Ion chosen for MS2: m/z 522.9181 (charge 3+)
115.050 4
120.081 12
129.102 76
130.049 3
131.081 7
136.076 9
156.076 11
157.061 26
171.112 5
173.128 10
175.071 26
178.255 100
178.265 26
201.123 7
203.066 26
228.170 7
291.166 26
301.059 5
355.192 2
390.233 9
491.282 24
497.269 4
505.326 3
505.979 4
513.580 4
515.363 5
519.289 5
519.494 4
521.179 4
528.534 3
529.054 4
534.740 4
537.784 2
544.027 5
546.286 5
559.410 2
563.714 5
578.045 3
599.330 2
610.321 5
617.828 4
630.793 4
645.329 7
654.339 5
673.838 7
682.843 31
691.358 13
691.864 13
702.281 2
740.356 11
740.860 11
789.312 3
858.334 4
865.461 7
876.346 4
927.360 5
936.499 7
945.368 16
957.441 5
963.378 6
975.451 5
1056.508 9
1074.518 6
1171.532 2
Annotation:
  291.166 y(3) +KSG
  390.233 y(4) +V
  491.282 y(5) +T
  865.461 y(9)
  936.499 y(10) +A
  682.843 y(14)++
  740.356 y(15)++ +D
  203.066 b(2) +SD
  702.281 b(7)
  789.312 b(8) +S
  876.346 b(9) +S
  963.378 b(10) +S
  645.329 y(13)-H2O++
  673.838 y(14)-H2O++
  858.334 b(9)-H2O
  945.368 b(10)-H2O
  175.071 a(2)
  120.081 F immonium
  740.860 y(15)++ M+1
Suggested sequence: SDGSFHASSSLTVKSG
Confidence: 0.99
Modified residues: none
Chemical formula: C65H103N19O26
Calculated monoisotopic mass: 1565.7322 Da
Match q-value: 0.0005
Source protein: IgG receptor FcRn large subunit p51 (FCGRT, P55899)
Residues the ladder does not order: G3-H6, K14-G16

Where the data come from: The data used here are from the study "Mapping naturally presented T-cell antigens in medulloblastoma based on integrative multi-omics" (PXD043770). Taxonomy: Homo sapiens. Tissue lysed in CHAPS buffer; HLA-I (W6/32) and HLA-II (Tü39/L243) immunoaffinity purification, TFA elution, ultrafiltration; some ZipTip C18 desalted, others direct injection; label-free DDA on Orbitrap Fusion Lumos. Note that the peptides were measured with no protease digestion. Recorded with HCD fragmentation (instrument: Orbitrap Fusion Lumos).